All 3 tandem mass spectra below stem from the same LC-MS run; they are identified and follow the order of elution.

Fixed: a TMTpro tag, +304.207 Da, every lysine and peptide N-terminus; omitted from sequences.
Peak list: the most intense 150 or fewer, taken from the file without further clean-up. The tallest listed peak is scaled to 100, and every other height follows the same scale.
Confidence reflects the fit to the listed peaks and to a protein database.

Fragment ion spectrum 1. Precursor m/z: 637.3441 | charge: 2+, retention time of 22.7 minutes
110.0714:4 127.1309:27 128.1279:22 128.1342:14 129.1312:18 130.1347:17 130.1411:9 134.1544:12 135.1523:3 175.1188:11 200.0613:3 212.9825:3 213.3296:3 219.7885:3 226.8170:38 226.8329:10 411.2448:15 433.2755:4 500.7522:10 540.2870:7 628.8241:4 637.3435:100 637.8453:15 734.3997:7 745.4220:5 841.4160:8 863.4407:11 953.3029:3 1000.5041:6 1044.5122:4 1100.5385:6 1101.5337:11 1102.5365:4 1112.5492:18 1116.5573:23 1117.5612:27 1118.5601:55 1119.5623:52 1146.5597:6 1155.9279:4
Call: QATEEHVR
Est. probability: 99%
Chemical formula: C47[13C]7H89N15[15N]2O18
Matched intensity: 54%
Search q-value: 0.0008
Identified fragments: [(637.3435, "precursor++"), (127.1309, "reporter ion"), (128.1279, "reporter ion"), (129.1312, "reporter ion"), (130.1347, "reporter ion"), (637.8453, "precursor++ isotope"), (411.2448, "y3"), (128.1342, "reporter ion"), (134.1544, "reporter ion"), (863.4407, "b5"), (175.1188, "y1"), (500.7522, "b6++"), (130.1411, "reporter ion"), (841.4160, "y7"), (540.2870, "y4"), (734.3997, "b4"), (1000.5041, "b6"), (433.2755, "b1"), (628.8241, "precursor-NH3++"), (110.0714, "imm(H)"), (135.1523, "reporter ion")]

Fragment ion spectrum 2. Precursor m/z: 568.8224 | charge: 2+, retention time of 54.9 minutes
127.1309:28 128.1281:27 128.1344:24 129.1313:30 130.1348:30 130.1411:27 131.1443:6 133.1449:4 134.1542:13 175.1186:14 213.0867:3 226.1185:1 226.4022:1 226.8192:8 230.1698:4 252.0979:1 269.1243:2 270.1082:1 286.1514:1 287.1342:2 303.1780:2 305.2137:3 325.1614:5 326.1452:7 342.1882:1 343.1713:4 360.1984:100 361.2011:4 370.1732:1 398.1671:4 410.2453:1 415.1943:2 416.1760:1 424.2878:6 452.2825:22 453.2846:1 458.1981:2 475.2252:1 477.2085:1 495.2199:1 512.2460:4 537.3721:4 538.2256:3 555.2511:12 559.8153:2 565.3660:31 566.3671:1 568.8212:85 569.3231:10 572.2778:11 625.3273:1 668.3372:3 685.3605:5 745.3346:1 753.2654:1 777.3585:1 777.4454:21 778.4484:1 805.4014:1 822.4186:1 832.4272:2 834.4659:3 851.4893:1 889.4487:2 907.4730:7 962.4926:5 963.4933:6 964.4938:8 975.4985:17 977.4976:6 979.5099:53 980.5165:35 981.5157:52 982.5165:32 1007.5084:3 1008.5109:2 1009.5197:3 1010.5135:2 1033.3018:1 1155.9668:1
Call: FLPDGQR
Est. probability: 99%
Chemical formula: C45[13C]7H82N12[15N]2O14
Matched intensity: 66%
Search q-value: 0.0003
Identified fragments: [(360.1984, "y3"), (568.8212, "precursor++"), (565.3660, "b2"), (130.1348, "reporter ion"), (129.1313, "reporter ion"), (127.1309, "reporter ion"), (128.1281, "reporter ion"), (130.1411, "reporter ion"), (128.1344, "reporter ion"), (452.2825, "b1"), (777.4454, "b4"), (175.1186, "y1"), (134.1542, "reporter ion"), (555.2511, "y5-NH3"), (572.2778, "y5"), (569.3231, "precursor++ isotope"), (131.1443, "reporter ion"), (424.2878, "a1"), (685.3605, "y6"), (133.1449, "reporter ion"), (398.1671, "PDGQ internal"), (343.1713, "y3-NH3"), (537.3721, "a2"), (361.2011, "y3 isotope"), (834.4659, "b5"), (213.0867, "PD internal"), (305.2137, "tag ion"), (668.3372, "y6-NH3"), (458.1981, "y4-NH3"), (559.8153, "precursor-H2O++"), (303.1780, "y2"), (342.1882, "y3-H2O"), (270.1082, "PDG internal"), (778.4484, "b4 isotope"), (566.3671, "b2 isotope"), (286.1514, "y2-NH3"), (453.2846, "b1 isotope"), (475.2252, "y4")]

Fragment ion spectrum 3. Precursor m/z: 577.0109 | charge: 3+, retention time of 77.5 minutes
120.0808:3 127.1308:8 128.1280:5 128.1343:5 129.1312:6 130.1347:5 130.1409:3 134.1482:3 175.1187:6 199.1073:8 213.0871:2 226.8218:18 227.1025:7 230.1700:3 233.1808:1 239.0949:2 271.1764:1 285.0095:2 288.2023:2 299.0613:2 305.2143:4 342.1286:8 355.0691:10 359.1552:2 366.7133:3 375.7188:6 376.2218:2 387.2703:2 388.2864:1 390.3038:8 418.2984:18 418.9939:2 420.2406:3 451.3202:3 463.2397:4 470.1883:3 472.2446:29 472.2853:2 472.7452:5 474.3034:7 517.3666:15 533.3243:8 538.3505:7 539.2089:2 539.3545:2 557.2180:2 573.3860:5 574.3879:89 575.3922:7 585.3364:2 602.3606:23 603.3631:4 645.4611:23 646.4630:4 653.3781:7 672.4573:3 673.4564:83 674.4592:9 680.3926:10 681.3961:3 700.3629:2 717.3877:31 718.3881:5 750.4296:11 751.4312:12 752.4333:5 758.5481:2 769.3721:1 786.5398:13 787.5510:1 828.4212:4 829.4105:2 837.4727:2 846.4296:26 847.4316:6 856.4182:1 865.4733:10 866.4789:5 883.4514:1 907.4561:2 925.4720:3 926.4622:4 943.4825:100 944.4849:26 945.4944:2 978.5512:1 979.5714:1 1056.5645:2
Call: LVGVIPEDQSVLR
Est. probability: 99%
Chemical formula: C71[13C]7H134N18[15N]2O23
Matched intensity: 79%
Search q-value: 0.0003
Identified fragments: [(943.4825, "y8"), (574.3879, "b3"), (673.4564, "b4"), (717.3877, "y6"), (472.2446, "y8++"), (846.4296, "y7"), (944.4849, "y8 isotope"), (645.4611, "a4"), (602.3606, "y5"), (418.2984, "b1"), (517.3666, "b2"), (786.5398, "b5"), (674.4592, "b4 isotope"), (342.1286, "PED internal"), (127.1308, "reporter ion"), (390.3038, "a1"), (199.1073, "PE-CO internal"), (575.3922, "b3 isotope"), (474.3034, "y4"), (227.1025, "PE internal"), (175.1187, "y1"), (847.4316, "y7 isotope"), (129.1312, "reporter ion"), (130.1347, "reporter ion"), (472.7452, "y8++ isotope"), (128.1280, "reporter ion"), (718.3881, "y6 isotope"), (128.1343, "reporter ion"), (646.4630, "a4 isotope"), (463.2397, "y8-H2O++"), (828.4212, "y7-H2O"), (603.3631, "y5 isotope"), (305.2143, "tag ion"), (926.4622, "y8-NH3"), (925.4720, "y8-H2O"), (134.1482, "reporter ion"), (470.1883, "PEDQ internal"), (130.1409, "reporter ion"), (387.2703, "y3"), (557.2180, "PEDQS internal"), (288.2023, "y2"), (1056.5645, "y9"), (829.4105, "y7-NH3"), (585.3364, "y5-NH3"), (758.5481, "a5"), (700.3629, "y6-NH3"), (945.4944, "y8 2nd isotope"), (271.1764, "y2-NH3")]

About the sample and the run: The protein sample was treated with trypsin for digestion. Source instrument: Orbitrap Fusion Lumos.